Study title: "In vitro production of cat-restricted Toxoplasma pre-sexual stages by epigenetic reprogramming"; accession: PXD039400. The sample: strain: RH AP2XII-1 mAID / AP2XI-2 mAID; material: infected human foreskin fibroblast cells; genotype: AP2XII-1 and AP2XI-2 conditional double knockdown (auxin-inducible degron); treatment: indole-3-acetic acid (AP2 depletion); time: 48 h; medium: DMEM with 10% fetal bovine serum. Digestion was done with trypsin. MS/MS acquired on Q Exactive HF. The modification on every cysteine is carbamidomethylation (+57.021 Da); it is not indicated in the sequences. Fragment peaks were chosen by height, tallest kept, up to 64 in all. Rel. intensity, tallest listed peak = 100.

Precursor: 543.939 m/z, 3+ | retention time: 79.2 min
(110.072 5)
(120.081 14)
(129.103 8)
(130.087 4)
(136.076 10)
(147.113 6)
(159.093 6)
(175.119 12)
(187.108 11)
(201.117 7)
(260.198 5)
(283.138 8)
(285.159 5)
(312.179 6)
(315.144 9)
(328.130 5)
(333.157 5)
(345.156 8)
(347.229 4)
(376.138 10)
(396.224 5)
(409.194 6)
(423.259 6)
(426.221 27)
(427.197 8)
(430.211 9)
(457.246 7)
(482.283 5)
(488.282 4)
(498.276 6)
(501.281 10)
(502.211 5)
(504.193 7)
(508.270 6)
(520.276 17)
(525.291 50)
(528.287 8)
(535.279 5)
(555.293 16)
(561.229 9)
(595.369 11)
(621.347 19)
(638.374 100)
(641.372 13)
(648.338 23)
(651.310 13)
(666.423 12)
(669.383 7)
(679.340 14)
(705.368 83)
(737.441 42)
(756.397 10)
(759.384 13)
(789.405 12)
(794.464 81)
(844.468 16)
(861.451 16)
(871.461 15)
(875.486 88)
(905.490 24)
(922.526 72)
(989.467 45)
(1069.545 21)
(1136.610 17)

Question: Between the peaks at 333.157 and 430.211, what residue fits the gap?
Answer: A gap of 97.054 fits proline (P), residue mass 97.053.

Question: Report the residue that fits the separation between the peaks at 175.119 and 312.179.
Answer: Observed 137.060, residue mass 137.059, matched to histidine (H).

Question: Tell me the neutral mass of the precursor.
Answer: Neutral mass: 1628.795 Da; formula: (m/z − 1.00728) × 3.

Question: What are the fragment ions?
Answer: 110.07 -> imm(H); 120.08 -> imm(F); 175.12 -> y1; 285.16 -> int QGV; 312.18 -> y2; 315.14 -> b3-H2O; 333.16 -> b3; 376.14 -> int PMM(ox); 409.19 -> y3-NH3; 426.22 -> y3; 430.21 -> b4; 504.19 -> int PMM(ox)Q; 525.29 -> y4; 535.28 -> y9++; 621.35 -> y5-NH3; 638.37 -> y5; 737.44 -> y6; 794.46 -> y7; 905.49 -> y8-NH3; 922.53 -> y8

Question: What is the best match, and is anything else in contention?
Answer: {"QGFPMM(ox)QGVLVNHR": 0.95}

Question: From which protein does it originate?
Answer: 40S ribosomal protein S6 (BN1205_008650, B9PVR5, Toxoplasma gondii), residues 59 to 72.

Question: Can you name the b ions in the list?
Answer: b3 and b4.

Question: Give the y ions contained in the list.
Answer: y1, y2, y3, y4, y5, y6, y7, y8 and y9.